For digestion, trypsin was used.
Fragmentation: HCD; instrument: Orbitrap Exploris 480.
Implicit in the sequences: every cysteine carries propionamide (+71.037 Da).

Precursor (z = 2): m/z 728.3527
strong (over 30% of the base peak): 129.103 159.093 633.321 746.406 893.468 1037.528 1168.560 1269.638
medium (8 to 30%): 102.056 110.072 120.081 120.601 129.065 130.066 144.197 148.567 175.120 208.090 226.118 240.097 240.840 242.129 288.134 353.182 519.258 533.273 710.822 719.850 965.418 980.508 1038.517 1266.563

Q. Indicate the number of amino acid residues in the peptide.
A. 12 residues long.

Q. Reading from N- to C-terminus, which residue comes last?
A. Arginine, symbol R.

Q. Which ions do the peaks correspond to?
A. 175.120 -> y1, 633.321 -> y5, 746.406 -> y6, 893.468 -> y7, 980.508 -> y8, 1037.528 -> y9, 1168.560 -> y10, 288.134 -> b2, 719.850 -> precursor-NH3^2, 102.056 -> imm. E, 120.081 -> imm. F, 159.093 -> imm. W

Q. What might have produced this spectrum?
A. WTMGSFIEESIR
Estimated confidence: 99%

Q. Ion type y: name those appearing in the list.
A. y1, y5, y6, y7, y8, y9 and y10.

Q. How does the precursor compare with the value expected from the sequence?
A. Calculation gives m/z 728.3505, hence an error of +3.1 ppm.

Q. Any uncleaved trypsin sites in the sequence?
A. None present.

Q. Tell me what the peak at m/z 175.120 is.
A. The peak at m/z 175.120 comes from y1, that is, the last residue (R), charge 1+.